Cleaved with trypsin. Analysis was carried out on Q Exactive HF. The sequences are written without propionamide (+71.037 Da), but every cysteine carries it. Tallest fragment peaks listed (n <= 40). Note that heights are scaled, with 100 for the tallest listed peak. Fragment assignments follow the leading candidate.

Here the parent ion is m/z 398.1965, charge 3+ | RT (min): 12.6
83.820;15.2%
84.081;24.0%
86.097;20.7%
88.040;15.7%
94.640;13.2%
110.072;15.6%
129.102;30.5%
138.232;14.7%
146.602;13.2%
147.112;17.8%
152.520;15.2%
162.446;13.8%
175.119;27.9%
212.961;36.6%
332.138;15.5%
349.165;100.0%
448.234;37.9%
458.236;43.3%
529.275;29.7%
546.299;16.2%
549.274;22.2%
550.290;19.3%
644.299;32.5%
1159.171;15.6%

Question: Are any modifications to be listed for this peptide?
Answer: None.

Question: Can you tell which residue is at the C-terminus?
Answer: Arginine, R.

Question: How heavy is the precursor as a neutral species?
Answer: From (m/z − 1.00728) × 3 we get 1191.568 Da.

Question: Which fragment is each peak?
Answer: {"175.119": "y(1)+ +R", "349.165": "y(2)+ +C", "448.234": "y(3)+ +V", "549.274": "y(4)+ +T", "458.236": "b(4)+", "529.275": "b(5)+ +A", "644.299": "b(6)+ +D", "332.138": "y(2)-NH3+", "88.040": "imm D"}

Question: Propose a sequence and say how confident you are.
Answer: TRAEADTVCR
Est. probability: 0.99

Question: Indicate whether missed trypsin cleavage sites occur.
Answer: Yes, 1: after R2.